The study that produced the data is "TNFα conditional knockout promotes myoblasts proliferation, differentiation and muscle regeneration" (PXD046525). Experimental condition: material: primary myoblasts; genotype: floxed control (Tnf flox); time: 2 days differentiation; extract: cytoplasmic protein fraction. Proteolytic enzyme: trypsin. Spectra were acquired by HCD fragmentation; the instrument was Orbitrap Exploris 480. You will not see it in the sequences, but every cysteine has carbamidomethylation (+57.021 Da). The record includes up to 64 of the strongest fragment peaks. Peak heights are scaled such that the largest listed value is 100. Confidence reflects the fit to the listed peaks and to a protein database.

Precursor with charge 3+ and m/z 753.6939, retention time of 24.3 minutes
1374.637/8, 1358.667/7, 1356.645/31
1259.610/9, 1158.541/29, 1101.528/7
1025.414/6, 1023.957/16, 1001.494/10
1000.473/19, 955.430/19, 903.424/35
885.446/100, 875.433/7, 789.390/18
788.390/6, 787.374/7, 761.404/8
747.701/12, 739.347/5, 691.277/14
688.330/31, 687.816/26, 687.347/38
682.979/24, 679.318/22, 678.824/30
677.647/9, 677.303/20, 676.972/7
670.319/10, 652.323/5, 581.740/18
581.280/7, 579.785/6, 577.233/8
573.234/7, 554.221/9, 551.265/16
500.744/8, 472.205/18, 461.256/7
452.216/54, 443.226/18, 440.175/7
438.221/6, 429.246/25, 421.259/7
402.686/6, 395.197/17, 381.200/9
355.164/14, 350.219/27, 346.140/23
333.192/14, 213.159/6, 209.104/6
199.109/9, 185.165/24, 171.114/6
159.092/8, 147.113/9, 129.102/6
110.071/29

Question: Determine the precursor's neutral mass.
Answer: 2258.060 Da, found by subtracting 1.00728 from the m/z and multiplying the difference by 3.

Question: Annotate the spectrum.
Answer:
  147.113 y1 +K
  333.192 y2 +W
  461.256 y3 +Q
  687.347 y5 +PE
  788.390 y6 +T
  885.446 y7 +P
  443.226 y7++
  1356.645 y12
  678.824 y12++
  955.430 y17++
  1023.957 y18++ +H
  682.979 y18+++
  213.159 b2 +VL
  350.219 b3 +H
  421.259 b4 +A
  581.280 b5 +C
  652.323 b6 +A
  789.390 b7 +H
  395.197 b7++
  903.424 b8 +N
  452.216 b8++
  1000.473 b9 +P
  500.744 b9++
  1101.528 b10 +T
  551.265 b10++
  1158.541 b11 +G
  579.785 b11++
  1259.610 b12 +T
  1374.637 b13 +D
  687.816 b13++
  129.102 y1-H2O
  670.319 y5-NH3
  185.165 a2
  875.433 a8
  747.701 prec-H2O+++
  171.114 int PT-CO
  199.109 int PT
  209.104 int HA
  355.164 int PEQ
  440.175 int HACA
  472.205 int PTGTD
  110.071 imm H
  159.092 imm W

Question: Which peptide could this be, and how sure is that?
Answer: VLHACAHNPTGTDPTPEQWK [high]